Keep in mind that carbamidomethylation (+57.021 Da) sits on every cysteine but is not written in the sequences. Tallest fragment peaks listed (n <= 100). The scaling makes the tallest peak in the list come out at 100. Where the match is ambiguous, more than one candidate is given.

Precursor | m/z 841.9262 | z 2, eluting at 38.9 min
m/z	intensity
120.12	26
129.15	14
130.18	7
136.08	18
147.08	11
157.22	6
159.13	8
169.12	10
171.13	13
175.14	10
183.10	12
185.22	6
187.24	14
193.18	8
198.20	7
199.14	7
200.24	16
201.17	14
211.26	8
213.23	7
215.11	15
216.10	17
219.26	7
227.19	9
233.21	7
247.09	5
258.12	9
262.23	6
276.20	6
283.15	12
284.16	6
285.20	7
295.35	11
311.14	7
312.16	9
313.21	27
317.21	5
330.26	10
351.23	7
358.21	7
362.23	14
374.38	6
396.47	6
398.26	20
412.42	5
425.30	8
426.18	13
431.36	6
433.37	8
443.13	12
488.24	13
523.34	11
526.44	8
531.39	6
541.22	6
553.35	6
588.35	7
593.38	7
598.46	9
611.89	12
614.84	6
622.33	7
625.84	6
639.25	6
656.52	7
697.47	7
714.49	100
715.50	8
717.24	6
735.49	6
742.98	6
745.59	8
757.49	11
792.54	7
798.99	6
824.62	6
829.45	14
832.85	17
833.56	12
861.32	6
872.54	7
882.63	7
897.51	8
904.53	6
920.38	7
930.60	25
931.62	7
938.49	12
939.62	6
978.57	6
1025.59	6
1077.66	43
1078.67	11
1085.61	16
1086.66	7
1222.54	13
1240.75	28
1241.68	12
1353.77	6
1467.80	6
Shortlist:
  QSNLYFTDPEIISR (prob. 99%)
Modifications: none
Calculated monoisotopic mass: 1681.8312 Da
Error: +4.0 ppm
Bond coverage: 10 of 13
Protein match: Periplasmic chaperone PpiD (ppiD, P57550)
Protein positions: 522-535
Measured neutral mass: 1681.838 Da
Residues the ladder does not order: Q1-S2, P9-E10
What each peak is:
175.14 y1
262.23 y2
488.24 y4
714.49 y6
829.45 y7
930.60 y8
1077.66 y9
1240.75 y10
1353.77 y11
1467.80 y12
216.10 b2
330.26 b3
443.13 b4
157.22 y1-H2O
358.21 y3-NH3
697.47 y6-NH3
198.20 b2-H2O
312.16 b3-H2O
313.21 b3-NH3
425.30 b4-H2O
426.18 b4-NH3
588.35 b5-H2O
735.49 b6-H2O
832.85 precursor-H2O^2+
120.12 immonium F
136.08 immonium Y
715.50 y6 isotope
931.62 y8 isotope
1078.67 y9 isotope
1241.68 y10 isotope

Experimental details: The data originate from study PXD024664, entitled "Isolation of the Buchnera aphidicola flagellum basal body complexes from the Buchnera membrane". The origin of the sample is Buchnera aphidicola str. APS (Acyrthosiphon pisum). Conditions of this sample: strain: APS (symbiont of Acyrthosiphon pisum); material: Buchnera cells isolated from pea aphids; host: Acyrthosiphon pisum line LSR1, 4th instar. Proteolytic enzyme: trypsin. Data acquired on Orbitrap Fusion. MS2 resolution: low (0.5 m/z tolerance).